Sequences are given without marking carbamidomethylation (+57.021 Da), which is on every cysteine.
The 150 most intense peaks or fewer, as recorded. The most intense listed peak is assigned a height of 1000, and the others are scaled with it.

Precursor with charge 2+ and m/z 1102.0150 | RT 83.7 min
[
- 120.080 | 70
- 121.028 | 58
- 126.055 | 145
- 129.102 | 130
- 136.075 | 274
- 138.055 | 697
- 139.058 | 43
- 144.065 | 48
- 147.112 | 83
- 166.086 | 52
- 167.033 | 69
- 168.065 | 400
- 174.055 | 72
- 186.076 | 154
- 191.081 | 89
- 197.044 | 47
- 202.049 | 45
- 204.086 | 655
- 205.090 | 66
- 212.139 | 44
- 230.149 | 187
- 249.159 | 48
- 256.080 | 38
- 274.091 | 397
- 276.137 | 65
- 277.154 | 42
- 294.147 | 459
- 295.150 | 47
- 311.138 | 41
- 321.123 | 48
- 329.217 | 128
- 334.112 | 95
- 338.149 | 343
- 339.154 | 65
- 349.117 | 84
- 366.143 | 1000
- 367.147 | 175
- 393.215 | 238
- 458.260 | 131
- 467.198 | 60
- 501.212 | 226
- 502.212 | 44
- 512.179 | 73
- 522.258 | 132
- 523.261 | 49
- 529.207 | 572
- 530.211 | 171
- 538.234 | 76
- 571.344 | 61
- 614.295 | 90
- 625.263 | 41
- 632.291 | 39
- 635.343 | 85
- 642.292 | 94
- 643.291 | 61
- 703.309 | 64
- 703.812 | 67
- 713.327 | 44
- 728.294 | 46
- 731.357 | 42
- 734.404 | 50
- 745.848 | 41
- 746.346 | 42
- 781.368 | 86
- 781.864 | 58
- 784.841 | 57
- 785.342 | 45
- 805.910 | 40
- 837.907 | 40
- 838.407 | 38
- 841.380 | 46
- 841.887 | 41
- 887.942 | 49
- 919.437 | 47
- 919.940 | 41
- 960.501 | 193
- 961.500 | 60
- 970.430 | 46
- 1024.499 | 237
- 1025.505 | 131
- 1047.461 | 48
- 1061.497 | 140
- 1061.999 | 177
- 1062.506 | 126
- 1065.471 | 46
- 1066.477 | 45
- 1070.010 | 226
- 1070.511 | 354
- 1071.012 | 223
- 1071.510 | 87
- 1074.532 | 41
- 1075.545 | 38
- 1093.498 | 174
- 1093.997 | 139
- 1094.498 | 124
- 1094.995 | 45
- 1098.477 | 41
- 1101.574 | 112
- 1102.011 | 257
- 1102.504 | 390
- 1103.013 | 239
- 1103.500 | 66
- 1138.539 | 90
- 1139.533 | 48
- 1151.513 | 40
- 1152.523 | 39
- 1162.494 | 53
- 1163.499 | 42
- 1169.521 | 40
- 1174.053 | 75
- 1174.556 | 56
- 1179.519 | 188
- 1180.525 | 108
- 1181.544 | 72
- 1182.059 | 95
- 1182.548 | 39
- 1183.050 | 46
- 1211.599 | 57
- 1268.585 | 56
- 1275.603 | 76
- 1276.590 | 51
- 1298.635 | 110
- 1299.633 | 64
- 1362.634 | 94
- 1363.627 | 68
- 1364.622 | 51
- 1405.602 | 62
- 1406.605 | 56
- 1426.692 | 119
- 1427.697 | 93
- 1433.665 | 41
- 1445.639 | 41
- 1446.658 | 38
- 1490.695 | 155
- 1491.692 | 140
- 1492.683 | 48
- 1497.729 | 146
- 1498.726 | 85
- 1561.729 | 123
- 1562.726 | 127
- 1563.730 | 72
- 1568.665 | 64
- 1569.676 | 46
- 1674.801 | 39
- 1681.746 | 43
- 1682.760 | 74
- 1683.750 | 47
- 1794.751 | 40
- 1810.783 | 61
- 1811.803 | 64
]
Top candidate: W(+31.99)FYIAGASHNPEYLEVM(+15.99)K (prob. 0.90)
Mods: dioxidation on W1 and oxidation on M17
Chemical formula: C102H143N23O30S
Matched intensity: 69%
Cleavages seen: 15 of 17
Order taken from the database: W1-F2, P11-E12
Ion assignments:
immonium F 120.08
y1-H2O 129.10
immonium Y 136.08
y1 147.11
a1 191.08
y2-CH4SO 230.15
internal-YI-CO 249.16
y2-H2O 276.14
internal-YI 277.15
y2 294.15
y2 isotope 295.15
internal-FY 311.14
y3-CH4SO 329.22
a2 338.15
a2 isotope 339.15
b2 366.14
b2 isotope 367.15
y3 393.22
y4-CH4SO 458.26
a3 501.21
a3 isotope 502.21
y4 522.26
y4 isotope 523.26
b3 529.21
b3 isotope 530.21
y5-CH4SO 571.34
a4 614.30
internal-PEYLE 632.29
y5 635.34
b4 642.29
b4 isotope 643.29
b12++ 703.31
b12++ isotope 703.81
b5 713.33
internal-PEYLEV 731.36
y6-CH4SO 734.40
y13++ 745.85
y13++ isotope 746.35
y14++ 781.37
y14++ isotope 781.86
b13++ 784.84
b13++ isotope 785.34
y15-CH4SO++ 805.91
y15++ 837.91
y15++ isotope 838.41
b7 841.38
y16++ 919.44
y16++ isotope 919.94
y8-CH4SO 960.50
y8-CH4SO isotope 961.50
y8 1024.50
y8 isotope 1025.51
b9-H2O 1047.46
b9 1065.47
b9 isotope 1066.48
p-CH4SO++ 1070.01
p-CH4SO++ isotope 1070.51
p-CH4SO++ 2nd isotope 1071.01
p-CH4SO++ 3rd isotope 1071.51
p-NH3++ 1093.50
p-NH3++ isotope 1094.00
p-NH3++ 2nd isotope 1094.50
p-NH3++ 3rd isotope 1095.00
p++ 1102.01
p++ isotope 1102.50
p++ 2nd isotope 1103.01
y9 1138.54
y9 isotope 1139.53
b10-NH3 1162.49
b10-NH3 isotope 1163.50
b10 1179.52
b10 isotope 1180.53
y10-CH4SO 1211.60
y10 1275.60
y11-CH4SO 1298.64
y11-CH4SO isotope 1299.63
y11 1362.63
y11 isotope 1363.63
y11 2nd isotope 1364.62
b12 1405.60
b12 isotope 1406.61
y13-CH4SO 1426.69
y13-CH4SO isotope 1427.70
y12 1433.67
y13 1490.70
y13 isotope 1491.69
y13 2nd isotope 1492.68
y14-CH4SO 1497.73
y14-CH4SO isotope 1498.73
y14 1561.73
y14 isotope 1562.73
y14 2nd isotope 1563.73
b13 1568.67
b13 isotope 1569.68
y15 1674.80
b14 1681.75
b14 isotope 1682.76
b14 2nd isotope 1683.75
b15 1810.78

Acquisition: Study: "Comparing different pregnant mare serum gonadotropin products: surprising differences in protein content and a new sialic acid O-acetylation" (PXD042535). This sample is of Equus caballus origin. Proteins were proteolysed with trypsin. The data come from Q Exactive.